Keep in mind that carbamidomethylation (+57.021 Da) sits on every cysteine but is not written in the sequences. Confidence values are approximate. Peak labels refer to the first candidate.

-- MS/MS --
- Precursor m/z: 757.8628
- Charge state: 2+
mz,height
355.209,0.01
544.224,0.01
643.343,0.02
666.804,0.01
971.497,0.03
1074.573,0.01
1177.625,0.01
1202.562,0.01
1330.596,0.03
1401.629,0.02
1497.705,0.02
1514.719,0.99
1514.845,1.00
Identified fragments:
y_3	355.21
b_5	544.22
y_8	971.50
y_11	1330.60
y_12	1401.63
parent	1514.72
Candidates, best first: {"LAEDDK(+86.04)DGVMAHK": "35%"}

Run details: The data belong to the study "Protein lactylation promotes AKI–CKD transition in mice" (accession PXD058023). The sample derives from Mus musculus. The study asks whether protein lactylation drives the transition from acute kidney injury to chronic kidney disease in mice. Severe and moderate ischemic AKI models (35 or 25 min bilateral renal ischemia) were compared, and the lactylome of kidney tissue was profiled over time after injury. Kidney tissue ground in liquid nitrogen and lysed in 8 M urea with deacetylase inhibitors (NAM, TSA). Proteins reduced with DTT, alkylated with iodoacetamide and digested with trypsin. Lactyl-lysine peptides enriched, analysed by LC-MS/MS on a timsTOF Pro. Conditions of this sample: material: kidney. Digestion of the proteins employed trypsin. Instrument | timsTOF Pro. Note that fragments of known charge are reported as if singly charged.